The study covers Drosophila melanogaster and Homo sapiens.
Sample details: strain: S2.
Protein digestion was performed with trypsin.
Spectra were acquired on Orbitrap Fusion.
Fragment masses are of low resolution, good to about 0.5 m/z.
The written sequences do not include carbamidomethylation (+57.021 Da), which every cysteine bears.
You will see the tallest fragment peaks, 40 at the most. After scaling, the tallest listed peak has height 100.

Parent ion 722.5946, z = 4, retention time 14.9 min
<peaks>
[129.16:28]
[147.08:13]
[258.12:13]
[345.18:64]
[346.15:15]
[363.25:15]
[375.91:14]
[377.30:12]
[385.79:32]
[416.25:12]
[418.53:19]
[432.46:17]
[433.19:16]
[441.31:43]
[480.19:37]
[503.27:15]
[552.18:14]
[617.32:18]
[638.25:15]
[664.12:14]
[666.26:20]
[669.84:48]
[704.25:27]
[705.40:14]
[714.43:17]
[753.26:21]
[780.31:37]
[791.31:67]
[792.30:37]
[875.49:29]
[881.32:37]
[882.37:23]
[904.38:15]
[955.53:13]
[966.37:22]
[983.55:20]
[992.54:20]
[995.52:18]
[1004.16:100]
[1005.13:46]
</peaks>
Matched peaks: 147.08 (y1); 345.18 (y3); 416.25 (y4); 503.27 (y5); 617.32 (y6); 704.25 (y7); 791.31 (y8); 904.38 (y9); 875.49 (y17^2); 955.53 (y18^2); 1004.16 (y19^2); 669.84 (y19^3); 480.19 (b4); 753.26 (b6); 377.30 (b6^2); 881.32 (b7); 441.31 (b7^2); 992.54 (b17^2); 983.55 (b17-H2O^2); 705.40 (y7 isotope); 792.30 (y8 isotope); 882.37 (b7 isotope)
Rank 1: DKVHCIQPCADSVKDETISSNSAPTK (confident)
Theoretical neutral mass: 2886.3488 Da
Intensity explained: 65%
Protein match: Integrator complex subunit 9 (IntS9, Q95TS5)
Precursor neutral mass: 2886.349 Da
Order not shown by the fragments: D1-H4, C5-I6, A10-T17, P24-T25